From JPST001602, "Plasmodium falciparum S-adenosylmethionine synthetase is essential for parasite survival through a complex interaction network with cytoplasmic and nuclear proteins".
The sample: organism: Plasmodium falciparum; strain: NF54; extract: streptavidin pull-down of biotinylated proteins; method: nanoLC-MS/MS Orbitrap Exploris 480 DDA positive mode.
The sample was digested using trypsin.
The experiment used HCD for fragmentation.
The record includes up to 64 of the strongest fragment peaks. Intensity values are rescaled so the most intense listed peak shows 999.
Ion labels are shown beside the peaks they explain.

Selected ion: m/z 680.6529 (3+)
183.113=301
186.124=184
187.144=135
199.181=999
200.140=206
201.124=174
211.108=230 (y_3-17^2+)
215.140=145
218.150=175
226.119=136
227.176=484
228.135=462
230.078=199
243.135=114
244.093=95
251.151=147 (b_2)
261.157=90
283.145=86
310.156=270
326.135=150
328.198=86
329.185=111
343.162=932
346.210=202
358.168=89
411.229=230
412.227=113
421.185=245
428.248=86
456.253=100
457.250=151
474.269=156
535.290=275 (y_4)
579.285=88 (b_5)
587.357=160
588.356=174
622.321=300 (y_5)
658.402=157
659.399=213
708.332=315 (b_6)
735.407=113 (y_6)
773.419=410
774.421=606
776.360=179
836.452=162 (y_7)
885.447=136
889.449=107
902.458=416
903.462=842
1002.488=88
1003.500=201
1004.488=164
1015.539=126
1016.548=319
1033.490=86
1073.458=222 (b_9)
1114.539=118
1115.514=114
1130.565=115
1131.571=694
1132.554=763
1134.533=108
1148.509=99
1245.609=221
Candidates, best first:
1) HLNVDEYSDMTLSPQYK	90%
Mods: none | Calculated monoisotopic mass: 2038.9306 Da | Precursor error: +3.1 ppm | Intensity explained: 12% | Bond coverage: 8 of 16 | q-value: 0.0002 | Stretches of unproven order: H1-L2, N3-D5, Y7-D9, P14-K17
Another precursor seems to contribute: LNDLEDALQQAK/2 at m/z 679.35, with 218.150 (y_2), 228.135 (b_2), 343.162 (b_3), 346.210 (y_3), 474.269 (y_4), 587.357 (y_5), 773.419 (y_7), 902.458 (y_8), 1015.539 (y_9), 1130.565 (y_10)